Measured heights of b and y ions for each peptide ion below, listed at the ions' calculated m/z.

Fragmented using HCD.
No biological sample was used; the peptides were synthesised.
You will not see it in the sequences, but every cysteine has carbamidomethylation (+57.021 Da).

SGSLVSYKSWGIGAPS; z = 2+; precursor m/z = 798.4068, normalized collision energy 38
add_peak(106.050, 1) = y1+
add_peak(145.061, 3) = b2+
add_peak(203.103, 100) = y2+
add_peak(232.093, 14) = b3+
add_peak(274.140, 1) = y3+
add_peak(345.177, 8) = b4+
add_peak(444.245, 4) = y5+
add_peak(531.277, 2) = b6+
add_peak(694.341, 1) = b7+
add_peak(822.436, 2) = b8+
add_peak(902.473, 1) = y9+
add_peak(909.468, 2) = b9+
add_peak(1065.536, 1) = y10+
add_peak(1152.568, 1) = y11+

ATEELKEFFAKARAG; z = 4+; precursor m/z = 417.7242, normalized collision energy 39
add_peak(147.076, 2) = y2+
add_peak(173.092, 10) = b2+
add_peak(251.658, 4) = y5++
add_peak(287.177, 8) = y6++
add_peak(303.178, 13) = y3+
add_peak(360.711, 11) = y7++
add_peak(374.215, 82) = y4+
add_peak(413.240, 2) = y11+++
add_peak(434.245, 12) = y8++
add_peak(498.767, 9) = y9++
add_peak(499.268, 6) = y13+++
add_peak(502.310, 80) = y5+
add_peak(562.814, 22) = y10++
add_peak(573.347, 100) = y6+
add_peak(619.356, 7) = y11++
add_peak(683.878, 3) = y12++
add_peak(720.415, 56) = y7+
add_peak(748.399, 4) = y13++
add_peak(867.484, 46) = y8+
add_peak(996.526, 45) = y9+
add_peak(1124.621, 8) = y10+

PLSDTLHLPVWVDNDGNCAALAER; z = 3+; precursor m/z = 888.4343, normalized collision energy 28
add_peak(175.119, 19) = y1+
add_peak(211.144, 30) = b2+
add_peak(280.164, 2) = y5++
add_peak(298.176, 8) = b3+
add_peak(304.162, 24) = y2+
add_peak(375.199, 56) = y3+
add_peak(382.701, 14) = b7++
add_peak(395.697, 5) = y7++
add_peak(413.203, 14) = b4+
add_peak(439.243, 23) = b8++
add_peak(487.769, 13) = b9++
add_peak(488.283, 49) = y4+
add_peak(537.303, 44) = b10++
add_peak(559.320, 44) = y5+
add_peak(595.765, 6) = y11++
add_peak(627.335, 6) = b6+
add_peak(630.343, 100) = b11++
add_peak(630.357, 100) = y6+
add_peak(653.278, 5) = y12++
add_peak(679.877, 22) = b12++
add_peak(702.812, 6) = y13++
add_peak(737.390, 32) = b13++
add_peak(764.394, 34) = b7+
add_peak(790.388, 46) = y7+
add_peak(794.412, 9) = b14++
add_peak(795.852, 14) = y14++
add_peak(851.925, 18) = b15++
add_peak(877.478, 95) = b8+
add_peak(880.436, 5) = b16++
add_peak(893.912, 31) = y16++
add_peak(904.431, 20) = y8+
add_peak(937.458, 5) = b17++
add_peak(950.455, 7) = y17++
add_peak(961.452, 74) = y9+
add_peak(974.531, 5) = b9+
add_peak(1017.473, 3) = b18++
add_peak(1052.991, 3) = b19++
add_peak(1073.599, 66) = b10+
add_peak(1076.479, 33) = y10+
add_peak(1088.510, 4) = b20++
add_peak(1126.050, 4) = y20++
add_peak(1190.522, 34) = y11+
add_peak(1227.079, 16) = y22++
add_peak(1259.678, 26) = b11+
add_peak(1283.621, 7) = y23++
add_peak(1305.549, 71) = y12+
add_peak(1358.747, 10) = b12+
add_peak(1404.617, 23) = y13+
add_peak(1473.774, 5) = b13+
add_peak(1590.697, 7) = y14+
add_peak(1786.818, 6) = y16+

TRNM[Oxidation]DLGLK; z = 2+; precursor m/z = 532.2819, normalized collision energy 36
add_peak(147.113, 100) = y1+
add_peak(258.156, 6) = b2+
add_peak(260.121, 1) = b4++
add_peak(260.197, 29) = y2+
add_peak(317.218, 32) = y3+
add_peak(317.634, 12) = b5++
add_peak(372.199, 4) = b3+
add_peak(374.176, 1) = b6++
add_peak(402.687, 3) = b7++
add_peak(430.302, 89) = y4+
add_peak(519.234, 3) = b4+
add_peak(545.329, 4) = y5+
add_peak(634.261, 81) = b5+
add_peak(747.345, 10) = b6+
add_peak(804.367, 77) = b7+
add_peak(806.408, 5) = y7+
add_peak(917.451, 23) = b8+

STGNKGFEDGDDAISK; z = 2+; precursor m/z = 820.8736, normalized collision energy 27
add_peak(147.113, 1) = y1+
add_peak(189.087, 1) = b2+
add_peak(234.145, 7) = y2+
add_peak(347.229, 1) = y3+
add_peak(360.151, 1) = b4+
add_peak(418.266, 3) = y4+
add_peak(488.246, 2) = b5+
add_peak(533.293, 2) = y5+
add_peak(545.268, 1) = b6+
add_peak(577.254, 1) = y11++
add_peak(612.244, 1) = b12++
add_peak(641.302, 1) = y12++
add_peak(647.763, 1) = b13++
add_peak(692.336, 1) = b7+
add_peak(698.323, 1) = y13++
add_peak(704.305, 1) = b14++
add_peak(705.341, 3) = y7+
add_peak(726.834, 4) = y14++
add_peak(747.821, 1) = b15++
add_peak(777.358, 1) = y15++
add_peak(821.379, 100) = b8+
add_peak(936.406, 2) = b9+
add_peak(949.411, 2) = y9+
add_peak(1096.479, 2) = y10+
add_peak(1108.454, 1) = b11+
add_peak(1153.501, 7) = y11+
add_peak(1223.481, 2) = b12+
add_peak(1281.596, 1) = y12+
add_peak(1294.518, 2) = b13+
add_peak(1407.602, 3) = b14+
add_peak(1452.660, 1) = y14+
add_peak(1494.634, 1) = b15+

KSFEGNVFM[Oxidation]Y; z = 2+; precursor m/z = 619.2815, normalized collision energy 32
add_peak(182.081, 33) = y1+
add_peak(216.134, 3) = b2+
add_peak(329.117, 59) = y2+
add_peak(332.158, 3) = b6++
add_peak(363.203, 4) = b3+
add_peak(381.693, 6) = b7++
add_peak(455.227, 3) = b8++
add_peak(476.185, 15) = y3+
add_peak(492.245, 9) = b4+
add_peak(549.267, 4) = b5+
add_peak(663.310, 31) = b6+
add_peak(762.378, 100) = b7+
add_peak(909.446, 55) = b8+
add_peak(1056.482, 8) = b9+

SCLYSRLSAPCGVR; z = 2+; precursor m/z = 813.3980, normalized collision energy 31
add_peak(175.119, 100) = y1+
add_peak(248.070, 80) = b2+
add_peak(331.209, 10) = y3+
add_peak(361.154, 60) = b3+
add_peak(508.277, 7) = y9++
add_peak(524.217, 13) = b4+
add_peak(551.793, 13) = y10++
add_peak(568.282, 5) = b10++
add_peak(588.292, 58) = y5+
add_peak(611.249, 5) = b5+
add_peak(633.325, 11) = y11++
add_peak(659.329, 28) = y6+
add_peak(676.808, 8) = b12++
add_peak(689.867, 20) = y12++
add_peak(726.342, 4) = b13++
add_peak(746.361, 65) = y7+
add_peak(767.350, 32) = b6+
add_peak(769.882, 5) = y13++
add_peak(859.445, 66) = y8+
add_peak(880.435, 10) = b7+
add_peak(967.467, 20) = b8+
add_peak(1038.504, 80) = b9+
add_peak(1295.587, 11) = b11+
add_peak(1352.609, 13) = b12+
add_peak(1451.677, 27) = b13+

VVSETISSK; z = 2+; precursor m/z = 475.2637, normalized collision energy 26
add_peak(147.113, 6) = y1+
add_peak(199.144, 28) = b2+
add_peak(321.177, 5) = y3+
add_peak(535.309, 7) = y5+
add_peak(664.351, 5) = y6+
add_peak(751.383, 100) = y7+
add_peak(850.452, 13) = y8+